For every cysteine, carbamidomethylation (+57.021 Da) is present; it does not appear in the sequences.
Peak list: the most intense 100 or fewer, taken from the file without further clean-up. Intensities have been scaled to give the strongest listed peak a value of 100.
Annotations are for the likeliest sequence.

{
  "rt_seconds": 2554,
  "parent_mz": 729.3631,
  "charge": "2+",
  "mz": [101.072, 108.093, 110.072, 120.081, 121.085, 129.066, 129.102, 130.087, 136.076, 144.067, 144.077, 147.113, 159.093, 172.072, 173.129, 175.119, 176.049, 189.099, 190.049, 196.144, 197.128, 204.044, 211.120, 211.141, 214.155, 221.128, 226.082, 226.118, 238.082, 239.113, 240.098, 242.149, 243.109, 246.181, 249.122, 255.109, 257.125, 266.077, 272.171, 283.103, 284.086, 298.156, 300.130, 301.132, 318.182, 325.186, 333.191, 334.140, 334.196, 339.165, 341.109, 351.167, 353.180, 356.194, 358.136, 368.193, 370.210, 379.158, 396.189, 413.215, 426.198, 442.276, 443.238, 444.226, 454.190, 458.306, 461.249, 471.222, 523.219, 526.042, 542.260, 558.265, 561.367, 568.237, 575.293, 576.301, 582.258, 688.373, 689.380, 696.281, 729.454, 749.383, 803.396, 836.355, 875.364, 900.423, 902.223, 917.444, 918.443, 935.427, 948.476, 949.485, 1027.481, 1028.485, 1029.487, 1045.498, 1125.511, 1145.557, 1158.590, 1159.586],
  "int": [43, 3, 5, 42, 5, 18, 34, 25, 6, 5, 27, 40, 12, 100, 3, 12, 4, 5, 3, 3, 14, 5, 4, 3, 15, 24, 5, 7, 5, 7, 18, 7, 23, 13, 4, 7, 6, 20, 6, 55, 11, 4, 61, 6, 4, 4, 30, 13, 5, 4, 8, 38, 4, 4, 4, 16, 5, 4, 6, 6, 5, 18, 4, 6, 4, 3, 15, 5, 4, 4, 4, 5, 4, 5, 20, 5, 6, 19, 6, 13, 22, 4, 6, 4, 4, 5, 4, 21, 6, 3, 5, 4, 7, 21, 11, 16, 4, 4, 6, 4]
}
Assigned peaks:
147.113 → y1 +K
333.191 → y2 +W
461.249 → y3 +Q
575.293 → y4 +N
688.373 → y5 +L
803.396 → y6 +D
917.444 → y7 +N
1045.498 → y8 +Q
1158.590 → y9 +I
172.072 → b1 +(carb)-Q
300.130 → b2 +Q
413.215 → b3 +I
1125.511 → b9
129.102 → y1-H2O
130.087 → y1-NH3
443.238 → y3-H2O
444.226 → y3-NH3
558.265 → y4-NH3
900.423 → y7-NH3
1027.481 → y8-H2O
1028.485 → y8-NH3
283.103 → b2-NH3
396.189 → b3-NH3
144.077 → a1
214.155 → int(QI-CO)
242.149 → int(QI)
243.109 → int(QN)
356.194 → int(IQN)
358.136 → int(QND)
370.210 → int(QIQ)
471.222 → int(IQND)
101.072 → imm Q
159.093 → imm W
301.132 → b2 iso1
334.196 → y2 iso1
576.301 → y4 iso1
689.380 → y5 iso1
918.443 → y7 iso1
1029.487 → y8-NH3 iso1
1159.586 → y9 iso1
Sequence: (carb)-QQIQNDLNQWK, probability 99%
Modifications: carbamylation on the N-terminus
Molecular formula: C62H96N20O21
Calculated monoisotopic mass: 1456.7059 Da
Precursor mass error: +3.9 ppm
Backbone bonds with an ion: 10 of 10
Source protein: Desmoplakin (DSP, P15924)
Taxon: Homo sapiens

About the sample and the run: organism=Homo sapiens. Sample conditions: material: lung tissue; clinical group: lung squamous cell carcinoma tumor; method: label-free LC-MS/MS, Q Exactive, basic reversed-phase fractionation; fraction: bRPLC fraction 09. The protease here was trypsin. These are HCD spectra.